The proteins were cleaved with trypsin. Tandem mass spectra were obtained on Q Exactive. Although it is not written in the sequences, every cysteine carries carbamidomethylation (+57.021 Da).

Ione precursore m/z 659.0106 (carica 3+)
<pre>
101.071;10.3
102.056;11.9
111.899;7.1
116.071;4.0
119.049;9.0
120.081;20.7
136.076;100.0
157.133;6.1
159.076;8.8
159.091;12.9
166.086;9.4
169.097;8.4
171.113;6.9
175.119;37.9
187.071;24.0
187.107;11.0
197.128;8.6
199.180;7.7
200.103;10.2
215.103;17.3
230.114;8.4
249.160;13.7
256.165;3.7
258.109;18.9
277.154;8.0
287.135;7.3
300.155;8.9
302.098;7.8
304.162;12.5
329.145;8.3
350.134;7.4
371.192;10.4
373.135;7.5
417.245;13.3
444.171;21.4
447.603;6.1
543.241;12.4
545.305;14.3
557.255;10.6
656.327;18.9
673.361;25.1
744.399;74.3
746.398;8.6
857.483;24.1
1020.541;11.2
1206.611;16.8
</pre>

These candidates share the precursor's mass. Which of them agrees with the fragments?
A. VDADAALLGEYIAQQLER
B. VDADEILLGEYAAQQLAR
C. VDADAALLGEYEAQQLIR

A, VDADAALLGEYIAQQLER.

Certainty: very high, 99%
Annotation: 136.08 imm. Y | 744.40 y_6 | 175.12 y_1 | 673.36 y_5 | 857.48 y_7 | 187.07 internal DA | 656.33 b_7 | 258.11 internal ADA | 215.10 b_2 | 1206.61 y_10 | 545.31 y_4 | 249.16 internal YI-CO | 417.25 y_3 | 304.16 y_2 | 543.24 b_6 | 102.06 imm. E | 1020.54 y_8 | 187.11 a_2 | 371.19 internal QLE | 101.07 imm. Q | 200.10 internal AQ | 300.16 internal LGE | 159.08 internal DA-CO | 329.15 internal ADAA | 277.15 internal YI | 302.10 internal DAD | 373.14 internal DADA | 350.13 internal GEY | 287.14 y_2-NH3 | 171.11 internal LG | 256.17 internal AAL